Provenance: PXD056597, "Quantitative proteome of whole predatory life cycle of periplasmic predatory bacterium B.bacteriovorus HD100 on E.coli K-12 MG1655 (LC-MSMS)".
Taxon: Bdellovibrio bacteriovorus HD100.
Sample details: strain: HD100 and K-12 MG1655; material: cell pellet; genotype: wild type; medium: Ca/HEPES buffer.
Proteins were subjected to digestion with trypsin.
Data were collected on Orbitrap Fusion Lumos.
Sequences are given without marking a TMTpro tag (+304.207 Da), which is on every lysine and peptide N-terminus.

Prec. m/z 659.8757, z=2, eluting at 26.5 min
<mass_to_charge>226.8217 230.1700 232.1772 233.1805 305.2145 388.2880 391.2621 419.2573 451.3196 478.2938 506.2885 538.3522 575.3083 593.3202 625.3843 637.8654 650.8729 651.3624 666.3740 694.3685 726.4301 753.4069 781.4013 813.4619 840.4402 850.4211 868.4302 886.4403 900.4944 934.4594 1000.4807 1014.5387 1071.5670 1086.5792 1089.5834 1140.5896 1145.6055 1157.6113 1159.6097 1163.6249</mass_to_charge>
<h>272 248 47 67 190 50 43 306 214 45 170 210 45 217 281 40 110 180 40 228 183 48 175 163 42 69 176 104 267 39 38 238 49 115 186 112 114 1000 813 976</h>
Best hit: NSSTSSK
Certainty: 0.99
Formula: C42[13C]14H97N11[15N]4O20 | Calculated mass: 1317.7385 Da | Mass error: -1.3 ppm | Matched intensity: 43% | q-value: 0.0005 | Taxon: Bdellovibrio bacteriovorus | Measured neutral mass: 1317.737 Da
Explained peaks:
451.3196,y1
538.3522,y2
625.3843,y3
726.4301,y4
813.4619,y5
900.4944,y6
419.2573,b1
506.2885,b2
593.3202,b3
694.3685,b4
781.4013,b5
868.4302,b6
575.3083,b3-H2O
850.4211,b6-H2O
391.2621,a1
478.2938,a2
666.3740,a4
753.4069,a5
840.4402,a6
650.8729,p-H2O++
651.3624,p-NH3++
305.2145,intact tag